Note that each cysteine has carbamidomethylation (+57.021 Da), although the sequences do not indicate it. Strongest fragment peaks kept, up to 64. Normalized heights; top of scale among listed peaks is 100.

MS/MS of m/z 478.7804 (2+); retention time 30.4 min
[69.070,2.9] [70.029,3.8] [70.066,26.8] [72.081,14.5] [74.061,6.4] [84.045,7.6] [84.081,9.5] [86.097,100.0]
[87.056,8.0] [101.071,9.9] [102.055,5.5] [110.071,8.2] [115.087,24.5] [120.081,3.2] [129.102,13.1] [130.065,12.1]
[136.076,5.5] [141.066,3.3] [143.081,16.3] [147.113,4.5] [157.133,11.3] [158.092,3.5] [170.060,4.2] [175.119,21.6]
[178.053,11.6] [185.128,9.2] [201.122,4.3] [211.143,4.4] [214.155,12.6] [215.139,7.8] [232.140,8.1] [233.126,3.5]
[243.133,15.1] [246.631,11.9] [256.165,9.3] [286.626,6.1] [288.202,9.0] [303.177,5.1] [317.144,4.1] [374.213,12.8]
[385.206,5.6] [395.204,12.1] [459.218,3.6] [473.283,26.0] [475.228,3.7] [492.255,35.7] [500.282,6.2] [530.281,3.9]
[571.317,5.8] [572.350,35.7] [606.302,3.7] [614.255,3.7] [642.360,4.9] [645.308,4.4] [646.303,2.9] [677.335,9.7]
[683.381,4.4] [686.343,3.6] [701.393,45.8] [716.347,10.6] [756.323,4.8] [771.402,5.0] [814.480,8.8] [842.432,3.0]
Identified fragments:
| m/z | ion |
|---|---|
| 175.119 | y1+ +R |
| 303.177 | y2+ +Q |
| 374.213 | y3+ +A |
| 473.283 | y4+ +V |
| 572.350 | y5+ +V |
| 701.393 | y6+ +E |
| 814.480 | y7+ +I |
| 143.081 | b2+ +AA |
| 256.165 | b3+ +I |
| 385.206 | b4+ +E |
| 158.092 | y1-NH3+ |
| 683.381 | y6-H2O+ |
| 115.087 | a2+ |
| 157.133 | int. AI-CO |
| 185.128 | int. AI |
| 215.139 | int. IE-CO |
| 243.133 | int. IE |
| 72.081 | imm V |
| 84.045 | imm E-H2O |
| 86.097 | imm L/I |
| 101.071 | imm Q |
| 102.055 | imm E |
Candidate peptides:
  AAIEVVAQR 0.99
Modified residues: none
Monoisotopic mass: 955.5451 Da
Precursor mass error: +1.2 ppm
Matched intensity: 56%
Backbone bonds with an ion: 7 of 8
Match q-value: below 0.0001
Protein: TetR family transcriptional regulator (RAM_38830, A0A9R0P4K1)
Residues: 26-34
Species: Amycolatopsis mediterranei
Measured neutral mass: 955.546 Da
Order taken from the database: none

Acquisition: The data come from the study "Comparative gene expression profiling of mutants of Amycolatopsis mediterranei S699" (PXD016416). Species: Amycolatopsis mediterranei S699. Recorded for this sample: material: cells. Proteins were proteolysed with trypsin. Analysis was carried out on Q Exactive.